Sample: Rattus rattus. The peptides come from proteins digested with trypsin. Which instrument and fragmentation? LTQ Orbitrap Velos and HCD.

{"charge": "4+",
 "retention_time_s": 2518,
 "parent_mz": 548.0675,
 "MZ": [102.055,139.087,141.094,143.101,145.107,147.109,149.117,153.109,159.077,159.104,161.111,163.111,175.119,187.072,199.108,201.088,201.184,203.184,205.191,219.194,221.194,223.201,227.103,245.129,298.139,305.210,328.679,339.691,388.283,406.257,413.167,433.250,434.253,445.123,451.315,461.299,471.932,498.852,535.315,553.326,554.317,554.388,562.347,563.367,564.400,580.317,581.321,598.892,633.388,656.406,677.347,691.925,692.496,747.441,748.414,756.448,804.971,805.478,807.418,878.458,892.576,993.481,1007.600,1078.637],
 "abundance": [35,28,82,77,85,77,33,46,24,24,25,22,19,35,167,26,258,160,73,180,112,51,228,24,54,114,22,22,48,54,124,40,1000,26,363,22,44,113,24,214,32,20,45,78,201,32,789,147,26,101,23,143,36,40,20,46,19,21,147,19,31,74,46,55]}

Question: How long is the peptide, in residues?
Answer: 11 residues long.

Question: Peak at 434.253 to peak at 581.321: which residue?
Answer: Delta = 147.068; match: phenylalanine (F) (residue mass 147.068).

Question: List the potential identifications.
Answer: {"[iTRAQ8plex]-EFPEADAEK[iTRAQ8plex]LK[iTRAQ8plex]": "almost certain, 99%"}

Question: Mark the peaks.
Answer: 434.253 = b1; 581.321 = b2; 451.315 = y1; 227.103 = internal PE; 553.326 = a2; 564.400 = y2; 199.108 = internal PE-CO; 598.892 = y5 2+; 807.418 = b4; 691.925 = y7 2+; 413.167 = internal PEAD; 305.210 = whole tag; 498.852 = y3 2+; 656.406 = y6 2+; 563.367 = y4 2+; 993.481 = b6; 298.139 = internal PEA; 406.257 = a1; 756.448 = y8 2+; 562.347 = internal EK[iTRAQ8plex]; 747.441 = y8-H2O 2+; 187.072 = internal AD; 102.055 = imm E; 633.388 = internal AEK[iTRAQ8plex]; 201.088 = internal EA; 159.077 = internal AD-CO; 245.129 = internal FP; 805.478 = y9 2+ isotope; 748.414 = internal DAEK[iTRAQ8plex]; 878.458 = b5; 804.971 = y9 2+

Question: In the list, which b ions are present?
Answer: b1, b2, b4, b5 and b6.